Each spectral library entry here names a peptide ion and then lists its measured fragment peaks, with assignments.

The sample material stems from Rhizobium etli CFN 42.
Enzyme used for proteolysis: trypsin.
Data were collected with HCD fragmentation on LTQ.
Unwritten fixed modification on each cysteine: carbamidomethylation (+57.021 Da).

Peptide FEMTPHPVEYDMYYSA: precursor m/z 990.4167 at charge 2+
peak 120.082 / 138 (immonium F),
peak 129.111 / 65,
peak 136.077 / 1000 (immonium Y),
peak 177.088 / 195 (y2),
peak 178.264 / 195,
peak 223.109 / 98 (internal YS-CO),
peak 235.120 / 55 (internal PH),
peak 249.125 / 96 (a2),
peak 251.104 / 217 (internal YS),
peak 267.118 / 37,
peak 277.120 / 191 (b2),
peak 299.141 / 128 (internal YY-CO),
peak 322.141 / 50 (y3-H2O),
peak 327.135 / 57 (internal YY),
peak 340.152 / 86 (y3),
peak 410.140 / 38 (internal YDM),
peak 604.264 / 49 (internal PVEYD),
peak 673.793 / 81 (b11^2),
peak 701.314 / 64,
peak 715.325 / 34 (a6),
peak 732.814 / 78,
peak 743.322 / 113 (b6),
peak 838.377 / 86,
peak 939.436 / 101 (b8),
peak 969.417 / 63,
peak 1068.487 / 79 (b9),
peak 1070.466 / 169,
peak 1132.484 / 78,
peak 1199.511 / 53,
peak 1201.505 / 47,
peak 1231.548 / 61 (b10),
peak 1233.531 / 62,
peak 1330.549 / 43,
peak 1346.579 / 409 (b11),
peak 1364.564 / 42,
peak 1449.621 / 74 (a12),
peak 1464.621 / 34,
peak 1477.620 / 444 (b12),
peak 1612.691 / 106 (a13),
peak 1640.684 / 278 (b13)
Conf.: confident, 99%